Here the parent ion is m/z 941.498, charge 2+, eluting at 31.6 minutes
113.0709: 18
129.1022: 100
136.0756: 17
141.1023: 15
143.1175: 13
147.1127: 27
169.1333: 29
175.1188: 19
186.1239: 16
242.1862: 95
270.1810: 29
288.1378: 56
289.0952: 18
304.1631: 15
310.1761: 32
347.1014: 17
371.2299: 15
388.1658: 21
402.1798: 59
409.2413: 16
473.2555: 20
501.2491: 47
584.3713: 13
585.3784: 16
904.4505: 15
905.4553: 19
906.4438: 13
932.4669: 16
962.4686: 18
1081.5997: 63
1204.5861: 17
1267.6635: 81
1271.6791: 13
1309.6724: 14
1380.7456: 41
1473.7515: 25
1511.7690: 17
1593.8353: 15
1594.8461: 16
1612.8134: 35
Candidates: {"[+57.0215]-VITTTGSAIRVDSDVYK": "doubtful, 35%"}
Measured neutral mass: 1880.981 Da
Ions assigned:
147.1127 → y1
310.1761 → y2
409.2413 → y3
1309.6724 → y12
1511.7690 → y14
1612.8134 → y15
270.1810 → b2
371.2299 → b3
1473.7515 → b14
129.1022 → a1
242.1862 → a2
136.0756 → Imm-Y

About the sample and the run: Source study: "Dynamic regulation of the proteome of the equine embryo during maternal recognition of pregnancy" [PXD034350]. The sample derives from Equus caballus. The sample: material: embryo (conceptus). Proteins were digested with trypsin. Instrument: Q Exactive HF; fragmentation: HCD.